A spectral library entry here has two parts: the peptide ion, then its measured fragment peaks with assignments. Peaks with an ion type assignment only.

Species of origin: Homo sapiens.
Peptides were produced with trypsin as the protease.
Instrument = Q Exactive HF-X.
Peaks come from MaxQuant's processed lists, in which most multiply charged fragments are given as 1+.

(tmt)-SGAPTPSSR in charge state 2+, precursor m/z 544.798
112.09   2 = imm(R-17)
158.09   4 = y1-17
175.12   11 = y1
230.17   11 = whole tag
245.12   2 = y2-17
262.15   1 = y2
289.21   1 = a1
317.20   3 = b1
332.16   1 = y3-17
374.22   4 = b2
417.27   5 = a3
429.21   7 = y4-17
445.26   14 = b3
446.24   3 = y4
542.31   2 = b4
615.37   4 = a5
625.35   2 = b5-18
643.36   12 = b5
644.33   5 = y6
772.39   4 = y8
827.45   1 = b7
1088.59   100 = precursor
Reliability: 99%